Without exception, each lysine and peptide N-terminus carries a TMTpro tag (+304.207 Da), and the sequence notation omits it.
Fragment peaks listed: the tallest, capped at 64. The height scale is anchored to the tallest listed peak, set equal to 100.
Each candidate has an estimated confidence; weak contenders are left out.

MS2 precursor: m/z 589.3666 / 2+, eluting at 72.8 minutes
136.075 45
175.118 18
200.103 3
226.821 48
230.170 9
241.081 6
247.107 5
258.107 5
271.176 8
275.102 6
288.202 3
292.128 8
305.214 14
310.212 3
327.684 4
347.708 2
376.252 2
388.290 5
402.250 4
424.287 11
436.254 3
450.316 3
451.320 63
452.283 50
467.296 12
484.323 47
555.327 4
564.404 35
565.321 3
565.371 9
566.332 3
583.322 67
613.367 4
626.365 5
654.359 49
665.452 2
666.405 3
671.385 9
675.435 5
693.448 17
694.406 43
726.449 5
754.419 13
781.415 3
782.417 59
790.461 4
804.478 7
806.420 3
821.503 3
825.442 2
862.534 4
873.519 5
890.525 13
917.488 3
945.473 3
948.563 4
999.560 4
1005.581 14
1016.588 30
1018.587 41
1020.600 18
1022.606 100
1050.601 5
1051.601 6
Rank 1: FIEPVLR, 98%
Modified residues: only the fixed ones
Theoretical neutral mass: 1176.7191 Da
Share of listed intensity explained: 25%
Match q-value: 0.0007
Order not fixed by the main ion series: P4-V5
Peak identities:
175.118,y1
288.202,y2
484.323,y4
613.367,y5
726.449,y6
452.283,b1
565.371,b2
694.406,b3
890.525,b5
271.176,y2-17
467.296,y4-17
424.287,a1
666.405,a3
862.534,a5
310.212,PVL internal
305.214,intact tag
Another precursor seems to contribute: FMAQYQELK/3 at m/z 589.33, with y1 451.320, y2 564.404, b2 583.322, b3 654.359, y3 693.448, b4 782.417, y4 821.503, b5 945.473

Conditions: Protein digestion was performed with trypsin. The instrument was Orbitrap Fusion Lumos.